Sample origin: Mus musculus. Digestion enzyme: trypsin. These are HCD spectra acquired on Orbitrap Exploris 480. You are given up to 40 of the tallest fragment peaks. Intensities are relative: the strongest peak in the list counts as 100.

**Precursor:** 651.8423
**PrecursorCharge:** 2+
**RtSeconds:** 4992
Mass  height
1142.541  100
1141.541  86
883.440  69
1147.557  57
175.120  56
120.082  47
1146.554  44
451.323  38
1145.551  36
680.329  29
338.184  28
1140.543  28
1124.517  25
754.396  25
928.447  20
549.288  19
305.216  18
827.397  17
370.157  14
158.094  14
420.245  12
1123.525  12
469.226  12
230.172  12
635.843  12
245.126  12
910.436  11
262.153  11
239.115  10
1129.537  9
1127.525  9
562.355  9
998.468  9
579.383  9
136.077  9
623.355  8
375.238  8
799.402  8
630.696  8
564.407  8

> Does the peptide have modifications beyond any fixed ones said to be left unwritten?
Modified: yes (a TMTpro tag on the N-terminus).

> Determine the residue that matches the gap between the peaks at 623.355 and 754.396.
Gap of 131.041 observed, consistent with residue mass 131.040 for methionine (M).

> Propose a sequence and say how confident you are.
[+304.2071]-DEMFTLSR - secure, 99%

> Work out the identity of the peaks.
120.082 [immonium F] | 158.094 [y1-NH3] | 175.120 [y1] | 245.126 [y2-NH3] | 262.153 [y2] | 305.216 [tag ion] | 375.238 [y3] | 420.245 [b1] | 549.288 [b2] | 623.355 [y5] | 680.329 [b3] | 754.396 [y6] | 799.402 [a4] | 827.397 [b4] | 883.440 [y7] | 910.436 [b5-H2O] | 928.447 [b5]

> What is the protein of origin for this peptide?
Myosin-14 (Myh14, Q6URW6), residues 1690 to 1697.